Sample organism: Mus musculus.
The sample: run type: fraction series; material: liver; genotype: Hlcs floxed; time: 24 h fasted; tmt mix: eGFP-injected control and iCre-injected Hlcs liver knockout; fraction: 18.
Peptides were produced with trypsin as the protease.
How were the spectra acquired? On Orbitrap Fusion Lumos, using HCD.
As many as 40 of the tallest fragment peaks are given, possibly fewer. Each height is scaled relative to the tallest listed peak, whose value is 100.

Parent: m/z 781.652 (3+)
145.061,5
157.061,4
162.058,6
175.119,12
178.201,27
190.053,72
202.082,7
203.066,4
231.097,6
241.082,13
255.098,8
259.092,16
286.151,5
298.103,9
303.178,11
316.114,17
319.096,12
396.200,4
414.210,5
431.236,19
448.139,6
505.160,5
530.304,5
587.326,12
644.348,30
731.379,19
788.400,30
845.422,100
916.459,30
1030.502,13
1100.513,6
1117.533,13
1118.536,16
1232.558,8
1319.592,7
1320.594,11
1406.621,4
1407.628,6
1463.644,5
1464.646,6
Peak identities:
  145.061 int GS
  162.058 a1
  175.119 y1
  190.053 b1
  202.082 int SN
  203.066 int SD
  231.097 int EE-CO
  241.082 int EE-H2O
  255.098 b2-CH4SO
  259.092 int EE
  286.151 y2-NH3
  298.103 int EEG-H2O
  303.178 y2
  316.114 int EEG
  319.096 b2
  414.210 y3-NH3
  431.236 y3
  448.139 b3
  505.160 b4
  530.304 y4
  587.326 y5
  644.348 y6
  731.379 y7
  788.400 y8
  845.422 y9
  916.459 y10
  1030.502 y11
  1100.513 y12-NH3
  1117.533 y12
  1118.536 y12 13C
  1232.558 y13
  1319.592 y14
  1406.621 y15
  1407.628 y15 13C
  1463.644 y16
  1464.646 y16 13C
Candidates: {"[Acetyl]-M[Oxidation]EEGSSGGSGSSDSNAGGSGGVQQR": 0.99}
PTMs: acetylation on the N-terminus and oxidation on M1
Matched intensity: 92%
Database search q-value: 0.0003
Measured neutral mass: 2341.934 Da
Residues the ladder does not order: S5-S9